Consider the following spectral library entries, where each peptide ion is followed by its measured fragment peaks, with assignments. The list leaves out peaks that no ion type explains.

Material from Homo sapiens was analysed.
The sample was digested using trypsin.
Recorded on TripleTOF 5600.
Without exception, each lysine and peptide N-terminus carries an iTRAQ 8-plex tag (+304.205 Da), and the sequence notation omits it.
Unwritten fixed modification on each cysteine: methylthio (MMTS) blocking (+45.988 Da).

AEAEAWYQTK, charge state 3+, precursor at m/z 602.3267
136.08 / 79 [imm Y]
159.09 / 100 [imm W]
201.09 / 3 [internal-EA]
230.13 / 4 [internal-AW-CO]
258.12 / 5 [internal-AW]
292.13 / 9 [internal-YQ]
305.21 / 9 [cleaved tag]
376.25 / 28 [b1+]
451.32 / 36 [y1+]
477.30 / 4 [a2+]
505.29 / 32 [b2+]
534.35 / 3 [y2-H2O+]
548.33 / 3 [a3+]
552.36 / 43 [y2+]
576.33 / 28 [b3+]
662.41 / 8 [y3-H2O+]
663.40 / 21 [y3-NH3+]
677.38 / 8 [a4+]
680.42 / 15 [y3+]
705.37 / 63 [b4+]
748.41 / 5 [a5+]
758.40 / 2 [b5-H2O+]
776.41 / 77 [b5+]
825.47 / 3 [y4-H2O+]
843.49 / 10 [y4+]
934.49 / 9 [a6+]
962.49 / 23 [b6+]
1125.55 / 3 [b7+]
Certainty: 0.99

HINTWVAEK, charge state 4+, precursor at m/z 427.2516
102.06 / 9 [imm E]
110.07 / 31 [imm H]
159.09 / 57 [imm W]
221.64 / 13 [b1++]
278.18 / 6 [b2++]
305.21 / 17 [cleaved tag]
335.20 / 15 [b3++]
376.72 / 28 [b4-H2O++]
414.28 / 19 [a1+]
442.27 / 50 [b1+]
451.31 / 100 [y1+]
555.35 / 11 [b2+]
562.35 / 8 [y2-H2O+]
580.35 / 22 [y2+]
651.40 / 8 [y3+]
752.43 / 16 [b4-H2O+]
770.45 / 9 [b4+]
956.51 / 7 [b5+]
Certainty: 0.99

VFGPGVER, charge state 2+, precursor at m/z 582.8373
175.12 / 18 [y1+]
287.14 / 3 [y2-NH3+]
305.21 / 17 [cleaved tag]
404.28 / 19 [b1+]
540.28 / 5 [y5-NH3+]
551.35 / 5 [b2+]
597.29 / 6 [y6-NH3+]
608.38 / 5 [b3+]
614.32 / 11 [y6+]
761.40 / 20 [y7+]
1164.67 / 100 [parent+]
Certainty: 0.90